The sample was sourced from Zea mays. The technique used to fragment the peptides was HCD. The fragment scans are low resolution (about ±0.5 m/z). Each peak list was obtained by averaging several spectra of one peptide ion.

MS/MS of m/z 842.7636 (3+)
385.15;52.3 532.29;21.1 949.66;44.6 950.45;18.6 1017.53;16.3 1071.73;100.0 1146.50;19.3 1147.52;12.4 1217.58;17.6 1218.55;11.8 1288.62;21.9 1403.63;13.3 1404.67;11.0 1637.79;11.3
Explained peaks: y5 = 532.29, y9 = 1017.53, y10 +E = 1146.50, y11 +A = 1217.58, y12 +A = 1288.62, y13 +D = 1403.63, y15 +SF = 1637.79, y17^2 +LF = 949.66, y19^2 +PF = 1071.73, b4 = 385.15, y10 isotope = 1147.52, y11 isotope = 1218.55, y13 isotope = 1404.67
Proposed sequence: VGIDPFLFSFDAAEELKDSIANK
Confidence: 90%
Modified residues: none; Calculated mass: 2525.2690 Da; Backbone bonds with an ion: 9 of 22; Order not fixed by the main ion series: V1-D4, P5-F6, L7-F8, S9-F10, E15-D18, S19-K23